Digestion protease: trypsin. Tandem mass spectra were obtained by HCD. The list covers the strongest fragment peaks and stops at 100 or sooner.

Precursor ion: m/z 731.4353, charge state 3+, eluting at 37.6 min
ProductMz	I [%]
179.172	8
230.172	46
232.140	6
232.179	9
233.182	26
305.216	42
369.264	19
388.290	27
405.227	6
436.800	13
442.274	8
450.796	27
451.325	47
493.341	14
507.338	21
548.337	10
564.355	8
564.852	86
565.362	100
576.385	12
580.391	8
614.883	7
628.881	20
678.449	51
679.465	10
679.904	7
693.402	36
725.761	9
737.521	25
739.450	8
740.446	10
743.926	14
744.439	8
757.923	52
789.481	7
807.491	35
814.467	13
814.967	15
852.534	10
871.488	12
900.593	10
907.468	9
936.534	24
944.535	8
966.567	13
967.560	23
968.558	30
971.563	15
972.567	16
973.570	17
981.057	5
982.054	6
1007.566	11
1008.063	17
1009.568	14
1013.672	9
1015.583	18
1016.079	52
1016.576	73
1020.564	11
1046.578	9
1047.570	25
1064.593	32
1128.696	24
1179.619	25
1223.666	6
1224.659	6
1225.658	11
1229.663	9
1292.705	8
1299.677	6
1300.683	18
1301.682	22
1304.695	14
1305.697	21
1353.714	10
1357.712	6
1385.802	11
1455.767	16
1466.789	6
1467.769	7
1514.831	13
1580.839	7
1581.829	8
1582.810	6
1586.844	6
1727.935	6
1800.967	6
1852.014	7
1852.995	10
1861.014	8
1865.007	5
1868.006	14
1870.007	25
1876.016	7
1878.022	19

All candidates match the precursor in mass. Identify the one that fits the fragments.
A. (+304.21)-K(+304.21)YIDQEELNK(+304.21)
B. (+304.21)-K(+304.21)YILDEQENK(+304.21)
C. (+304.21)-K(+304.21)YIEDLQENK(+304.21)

Final answer: A, (+304.21)-K(+304.21)YIDQEELNK(+304.21).

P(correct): 0.90
Assigned peaks: 451.325 [y1], 565.362 [y2], 678.449 [y3], 807.491 [y4], 936.534 [y5], 1064.593 [y6], 1179.619 [y7], 1292.705 [y8], 1455.767 [y9], 737.521 [b1], 369.264 [b1^2], 900.593 [b2], 450.796 [b2^2], 1013.672 [b3], 507.338 [b3^2], 1128.696 [b4], 564.852 [b4^2], 628.881 [b5^2], 1385.802 [b6], 693.402 [b6^2], 1514.831 [b7], 757.923 [b7^2], 814.467 [b8^2], 871.488 [b9^2], 548.337 [y2-NH3], 789.481 [y4-H2O], 1046.578 [y6-H2O], 1047.570 [y6-NH3], 725.761 [p-NH3^3], 305.216 [cleaved tag], 814.967 [b8^2 isotope]